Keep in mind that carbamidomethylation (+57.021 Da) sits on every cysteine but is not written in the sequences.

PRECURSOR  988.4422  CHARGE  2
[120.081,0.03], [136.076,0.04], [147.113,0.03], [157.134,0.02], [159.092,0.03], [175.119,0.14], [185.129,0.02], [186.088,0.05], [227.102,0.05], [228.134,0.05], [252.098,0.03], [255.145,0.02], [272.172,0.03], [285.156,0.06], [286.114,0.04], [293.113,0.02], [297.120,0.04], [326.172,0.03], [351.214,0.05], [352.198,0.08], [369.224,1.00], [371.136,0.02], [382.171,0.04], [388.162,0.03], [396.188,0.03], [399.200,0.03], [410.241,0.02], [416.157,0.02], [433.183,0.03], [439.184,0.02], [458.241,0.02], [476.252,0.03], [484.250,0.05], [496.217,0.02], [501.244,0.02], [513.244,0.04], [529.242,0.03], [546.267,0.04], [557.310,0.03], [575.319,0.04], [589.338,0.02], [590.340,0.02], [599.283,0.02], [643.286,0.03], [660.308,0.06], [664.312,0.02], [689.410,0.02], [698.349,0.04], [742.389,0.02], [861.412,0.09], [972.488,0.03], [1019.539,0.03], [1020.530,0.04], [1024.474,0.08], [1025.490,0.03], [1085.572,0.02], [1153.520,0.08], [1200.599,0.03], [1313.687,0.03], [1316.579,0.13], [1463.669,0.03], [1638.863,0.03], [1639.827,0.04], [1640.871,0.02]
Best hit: [Carbamyl]-ALGNNFYEYYVDDPPR (confident, 99%)
Molecular formula: C90H122N22O29
Calculated mass: 1974.8748 Da
Precursor error: -2.5 ppm
Matched intensity: 68%
Backbone bonds with an ion: 14 of 15
Protein: GTP cyclohydrolase 1 feedback regulatory protein (GCHFR, P30047)
Protein's organism: Homo sapiens
Neutral mass: 1974.870 Da
Fragment annotation: 120.081 [immonium F] | 136.076 [immonium Y] | 175.119 [y1] | 228.134 [b2] | 255.145 [y2-NH3] | 272.172 [y2] | 285.156 [b3] | 286.114 [int. GNN] | 293.113 [int. YE] | 351.214 [y3-H2O] | 352.198 [y3-NH3] | 369.224 [y3] | 382.171 [b4-NH3] | 399.200 [b4] | 433.183 [int. GNNF] | 484.250 [y4] | 496.217 [b5-NH3] | 513.244 [b5] | 599.283 [y5] | 643.286 [b6-NH3] | 660.308 [b6] | 698.349 [y6] | 861.412 [y7] | 1024.474 [y8] | 1153.520 [y9] | 1316.579 [y10]

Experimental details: The biological material was derived from Homo sapiens. Recorded for this sample: clinical group: histologically normal; time: adult; material: monocytes; extract: basic reversed-phase peptide fractionation; method: basic reversed-phase fractionation, LTQ Orbitrap Elite; fraction: 07. Proteins were cut into peptides with trypsin. MS2 fragmentation method: HCD.